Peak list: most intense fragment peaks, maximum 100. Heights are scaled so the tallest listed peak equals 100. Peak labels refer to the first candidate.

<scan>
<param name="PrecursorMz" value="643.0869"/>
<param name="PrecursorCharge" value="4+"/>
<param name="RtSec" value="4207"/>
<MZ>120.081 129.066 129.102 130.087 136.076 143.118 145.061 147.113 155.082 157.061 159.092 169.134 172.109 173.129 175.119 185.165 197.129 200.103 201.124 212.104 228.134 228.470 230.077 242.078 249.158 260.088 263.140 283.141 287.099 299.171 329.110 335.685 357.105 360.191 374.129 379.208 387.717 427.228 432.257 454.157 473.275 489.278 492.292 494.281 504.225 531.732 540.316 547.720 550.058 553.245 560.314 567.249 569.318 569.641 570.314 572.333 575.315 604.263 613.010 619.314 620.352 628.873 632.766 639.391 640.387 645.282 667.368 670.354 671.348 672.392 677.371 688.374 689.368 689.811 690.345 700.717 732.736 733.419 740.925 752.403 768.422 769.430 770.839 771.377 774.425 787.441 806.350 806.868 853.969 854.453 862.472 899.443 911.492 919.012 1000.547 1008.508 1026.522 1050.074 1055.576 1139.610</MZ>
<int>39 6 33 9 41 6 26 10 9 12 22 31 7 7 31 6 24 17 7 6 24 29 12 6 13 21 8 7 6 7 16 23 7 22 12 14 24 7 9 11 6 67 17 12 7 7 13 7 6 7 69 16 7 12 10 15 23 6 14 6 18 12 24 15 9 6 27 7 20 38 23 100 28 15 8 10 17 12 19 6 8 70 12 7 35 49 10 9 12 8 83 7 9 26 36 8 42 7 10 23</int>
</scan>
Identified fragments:
- immonium Y, 136.076
- b2, 145.061
- immonium W, 159.092
- y1, 175.119
- int. GVA, 228.134
- b3-18, 242.078
- b3, 260.088
- int. GDN, 287.099
- b4-17, 357.105
- int. PVY, 360.191
- b4, 374.129
- b5-17, 454.157
- int. PVYI, 473.275
- y14(3+), 494.281
- y11(2+), 572.333
- y16(3+), 575.315
- y17(3+), 613.010
- y12-17(2+), 620.352
- y12(2+), 628.873
- y5-17, 640.387
- y18(3+), 667.368
- y13(2+), 672.392
- y20(3+), 732.736
- y14(2+), 740.925
- y15(2+), 769.430
- y16-17(2+), 853.969
- y16(2+), 862.472
- y17(2+), 919.012
- y18(2+), 1000.547
- y19(2+), 1050.074
Possible identities:
- SGDNPVYIWGHSLGTGVATNLVRR	secure
PTMs: none | Chemical formula: C113H177N35O34 | Matched intensity: 37% | Taxon: Homo sapiens | Neutral mass: 2568.318 Da | Order taken from the database: S1-G2, G14-R23
Probable second peptide in the scan: LGPGWSHSCHAMLYAANPGQLFGR/4 at m/z 643.31, with y3 379.208, y4 492.292, y6 677.371, y7 774.425

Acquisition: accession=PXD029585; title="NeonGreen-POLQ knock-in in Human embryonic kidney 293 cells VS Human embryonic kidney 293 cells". Sample species: Homo sapiens. The protease here was trypsin. MS instrument: Orbitrap Exploris 480 | fragmentation: HCD.